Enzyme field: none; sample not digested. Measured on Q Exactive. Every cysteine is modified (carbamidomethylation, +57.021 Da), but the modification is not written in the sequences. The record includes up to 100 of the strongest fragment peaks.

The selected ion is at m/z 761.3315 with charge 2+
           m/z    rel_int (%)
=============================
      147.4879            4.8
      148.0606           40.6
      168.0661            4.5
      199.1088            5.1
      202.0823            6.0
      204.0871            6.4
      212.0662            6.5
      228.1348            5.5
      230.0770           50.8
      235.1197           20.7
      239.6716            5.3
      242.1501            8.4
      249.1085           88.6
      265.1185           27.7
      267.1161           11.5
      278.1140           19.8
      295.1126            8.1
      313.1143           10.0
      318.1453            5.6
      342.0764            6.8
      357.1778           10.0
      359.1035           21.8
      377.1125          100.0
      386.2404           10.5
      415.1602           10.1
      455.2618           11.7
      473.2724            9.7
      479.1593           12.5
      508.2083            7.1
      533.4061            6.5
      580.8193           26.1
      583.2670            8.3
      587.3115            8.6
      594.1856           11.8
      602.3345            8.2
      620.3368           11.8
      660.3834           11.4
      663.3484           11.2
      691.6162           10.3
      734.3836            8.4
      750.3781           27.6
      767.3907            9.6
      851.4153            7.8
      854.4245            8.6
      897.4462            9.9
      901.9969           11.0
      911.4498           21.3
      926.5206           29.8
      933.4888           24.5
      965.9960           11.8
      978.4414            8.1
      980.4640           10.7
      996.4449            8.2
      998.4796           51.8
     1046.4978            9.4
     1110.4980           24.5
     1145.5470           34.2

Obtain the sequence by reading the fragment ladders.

With m/z 761.3315 and charge 2+, the precursor has a neutral mass of 1520.648 Da.

y series, read from the C-terminus, starting from water plus a proton (19.018):
y1 148.0606: +129.0428 = E
y2 249.1085: +101.0479 = T
y ion 767.3907: +518.2822 = residues not identified by this step
y ion 854.4245: +87.0338 = S
y ion 911.4498: +57.0253 = G
y ion 998.4796: +87.0298 = S
y ion 1145.5470: +147.0674 = F
Last y -> MH+ (whole peptide): 376.11 = residues not identified by this step

Stepping through the b ions from the N-terminus, beginning from a proton (1.007):
b2 230.0770: +229.0697 = a gap that may be D + N (this step gives no order)
b3 377.1125: +147.0355 = M(+15.99)
b ion 996.4449: +619.3324 = residues not identified by this step
b ion 1110.4980: +114.0531 = N
From the final b ion to the whole peptide (MH+ minus water): 393.15 = residues not identified by this step

The complement of y 767.3907 lies 241.17 from b 996.4449: a gap that may be K + L/I (this step gives no order)
The complement of y 249.1085 lies 163.06 from b 1110.4980: Y

Partial sequence: <gap 229.0697>M(ox)FSGS<gap 241.17>NYTE.

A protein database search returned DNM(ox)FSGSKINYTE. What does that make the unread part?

- DN: calculated 229.070, observed 229.0697
- KI: calculated 241.179, observed 241.17
Its calculated mass is 1520.645 Da, and the precursor gives 1520.648.

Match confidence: 99%
Identified fragments:
148.0606  y1
249.1085  y2
767.3907  y6
854.4245  y7
911.4498  y8
998.4796  y9
1145.5470  y10
230.0770  b2
377.1125  b3
996.4449  b9
1110.4980  b10
508.2083  y4-H2O
980.4640  y9-H2O
212.0662  b2-H2O
313.1143  b3-CH4SO
359.1035  b3-H2O
594.1856  b5-NH3
978.4414  b9-H2O
202.0823  a2
228.1348  internal IN
265.1185  internal YT
267.1161  internal M(ox)F-CO
278.1140  internal NY
295.1126  internal M(ox)F
386.2404  internal GSKI